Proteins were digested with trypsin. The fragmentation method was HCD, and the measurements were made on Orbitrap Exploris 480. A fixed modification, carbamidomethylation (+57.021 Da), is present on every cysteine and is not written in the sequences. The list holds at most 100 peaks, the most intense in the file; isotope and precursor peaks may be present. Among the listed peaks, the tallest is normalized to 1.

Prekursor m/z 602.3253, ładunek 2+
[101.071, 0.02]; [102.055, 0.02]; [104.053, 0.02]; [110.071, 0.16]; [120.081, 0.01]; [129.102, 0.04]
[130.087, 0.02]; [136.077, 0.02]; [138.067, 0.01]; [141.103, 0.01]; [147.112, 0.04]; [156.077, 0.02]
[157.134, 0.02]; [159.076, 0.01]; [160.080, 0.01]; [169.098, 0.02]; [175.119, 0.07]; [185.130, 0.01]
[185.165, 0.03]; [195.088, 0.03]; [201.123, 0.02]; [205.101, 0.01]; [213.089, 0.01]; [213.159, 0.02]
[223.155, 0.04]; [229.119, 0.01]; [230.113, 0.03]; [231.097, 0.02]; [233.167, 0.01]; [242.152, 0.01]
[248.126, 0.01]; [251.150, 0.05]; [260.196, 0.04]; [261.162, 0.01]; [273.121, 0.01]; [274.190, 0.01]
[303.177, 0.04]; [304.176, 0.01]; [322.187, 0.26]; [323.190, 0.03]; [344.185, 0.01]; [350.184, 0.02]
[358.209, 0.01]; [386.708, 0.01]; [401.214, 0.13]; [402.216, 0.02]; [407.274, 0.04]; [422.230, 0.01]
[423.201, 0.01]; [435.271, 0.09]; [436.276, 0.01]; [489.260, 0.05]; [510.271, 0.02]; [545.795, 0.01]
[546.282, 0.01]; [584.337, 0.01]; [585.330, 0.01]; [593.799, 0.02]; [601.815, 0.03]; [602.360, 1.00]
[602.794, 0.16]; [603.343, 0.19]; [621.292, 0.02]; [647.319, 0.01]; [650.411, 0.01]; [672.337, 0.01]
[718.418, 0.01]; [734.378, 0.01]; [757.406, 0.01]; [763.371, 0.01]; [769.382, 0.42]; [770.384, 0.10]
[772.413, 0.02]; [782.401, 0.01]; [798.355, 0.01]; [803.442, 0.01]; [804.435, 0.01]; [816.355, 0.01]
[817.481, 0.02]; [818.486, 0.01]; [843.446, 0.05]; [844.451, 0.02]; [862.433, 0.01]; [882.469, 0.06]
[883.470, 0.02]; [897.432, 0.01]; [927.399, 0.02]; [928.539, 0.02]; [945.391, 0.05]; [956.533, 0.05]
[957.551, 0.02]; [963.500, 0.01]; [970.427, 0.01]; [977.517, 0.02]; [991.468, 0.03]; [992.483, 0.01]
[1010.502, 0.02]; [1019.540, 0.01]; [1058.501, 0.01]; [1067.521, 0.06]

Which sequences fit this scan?
LAHLPGVDPER
Estimated probability: 0.99

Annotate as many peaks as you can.
175.119 -> y_1; 401.214 -> y_3; 672.337 -> y_6; 769.382 -> y_7; 882.469 -> y_8; 1019.540 -> y_9; 510.271 -> y_9^2; 545.795 -> y_10^2; 185.130 -> b_2; 322.187 -> b_3; 435.271 -> b_4; 803.442 -> b_8; 304.176 -> b_3-H2O; 157.134 -> a_2; 407.274 -> a_4; 213.089 -> internal-DP; 223.155 -> internal-HL-CO; 251.150 -> internal-HL; 102.055 -> immonium E; 110.071 -> immonium H; 323.190 -> b_3 isotope; 402.216 -> y_3 isotope; 436.276 -> b_4 isotope; 770.384 -> y_7 isotope; 883.470 -> y_8 isotope
Looks chimeric with: HGLDEYTELK (2+), giving 147.112 -> y_1; 195.088 -> b_2; 260.196 -> y_2; 423.201 -> b_4; 816.355 -> b_7; 945.391 -> b_8; 1010.502 -> y_8; 1067.521 -> y_9